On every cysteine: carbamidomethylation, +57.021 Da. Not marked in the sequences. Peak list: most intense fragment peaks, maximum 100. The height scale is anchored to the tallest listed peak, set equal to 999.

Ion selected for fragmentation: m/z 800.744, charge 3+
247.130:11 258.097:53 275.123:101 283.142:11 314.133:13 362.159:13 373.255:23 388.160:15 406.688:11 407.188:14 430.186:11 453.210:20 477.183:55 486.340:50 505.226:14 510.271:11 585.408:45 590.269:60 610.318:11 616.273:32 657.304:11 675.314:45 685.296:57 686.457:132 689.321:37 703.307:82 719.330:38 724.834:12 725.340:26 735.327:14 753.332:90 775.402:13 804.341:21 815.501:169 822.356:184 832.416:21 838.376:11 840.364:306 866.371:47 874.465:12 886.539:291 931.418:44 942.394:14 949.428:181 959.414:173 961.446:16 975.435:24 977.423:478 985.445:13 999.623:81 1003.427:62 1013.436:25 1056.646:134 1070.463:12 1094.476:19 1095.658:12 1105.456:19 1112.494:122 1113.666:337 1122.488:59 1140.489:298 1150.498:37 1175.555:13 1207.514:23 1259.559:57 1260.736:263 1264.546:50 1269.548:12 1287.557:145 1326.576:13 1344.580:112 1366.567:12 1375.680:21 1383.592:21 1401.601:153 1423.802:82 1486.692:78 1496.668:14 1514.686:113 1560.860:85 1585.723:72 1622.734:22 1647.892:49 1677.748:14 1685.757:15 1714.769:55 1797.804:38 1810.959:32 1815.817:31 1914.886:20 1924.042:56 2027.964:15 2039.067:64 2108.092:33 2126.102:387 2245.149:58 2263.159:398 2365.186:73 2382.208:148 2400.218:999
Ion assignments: y3 +VVR at 373.255, y4 +L at 486.340, y5 +V at 585.408, y6 +T at 686.457, y7 +E at 815.501, y8 +A at 886.539, y9 +L at 999.623, y10 +G at 1056.646, y11 +G at 1113.666, y12 +F at 1260.736, y13 +Y at 1423.802, y14 +H at 1560.860, y15 +S at 1647.892, y16 +Y at 1810.959, y17 +L at 1924.042, y18 +D at 2039.067, y19 +S at 2126.102, y20 +H at 2263.159, b2 +HH at 275.123, b3 +S at 362.159, b4 +D at 477.183, b5 +L at 590.269, b6 +Y at 753.332, b7 +S at 840.364, b8 +H at 977.423, b9 +Y at 1140.489, b10 +F at 1287.557, b11 +G at 1344.580, b12 +G at 1401.601, b13 +L at 1514.686, b14 +A at 1585.723, b15 +E at 1714.769, b16 +T at 1815.817, b17 +V at 1914.886, b18 +L at 2027.964, y11-H2O at 1095.658, y19-H2O at 2108.092, y20-H2O at 2245.149, b6-H2O at 735.327, b7-H2O at 822.356, b8-H2O at 959.414, b9-H2O at 1122.488, b10-H2O at 1269.548, b11-H2O at 1326.576, b12-H2O at 1383.592, b13-H2O at 1496.668, b16-H2O at 1797.804, a2 at 247.130, a6 at 725.340, a8 at 949.428, a9 at 1112.494, a10 at 1259.559, a13 at 1486.692, prec at 2400.218, internal YSH at 388.160, internal HSDL at 453.210
Leading candidate: HHSDLYSHYFGGLAETVLVVR (confidence 99%)
Chemical formula: C110H162N30O31
Monoisotopic mass: 2399.2022 Da
Cleavages seen: 18 of 20
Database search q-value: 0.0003
Observed mass: 2399.210 Da

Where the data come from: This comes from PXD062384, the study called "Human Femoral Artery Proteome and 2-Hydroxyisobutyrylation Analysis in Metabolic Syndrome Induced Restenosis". Sample from Homo sapiens. Digestion enzyme: trypsin. Instrument for these spectra: timsTOF Pro. Fragment m/z values are singly charged equivalents where a charge could be assigned, and as recorded otherwise.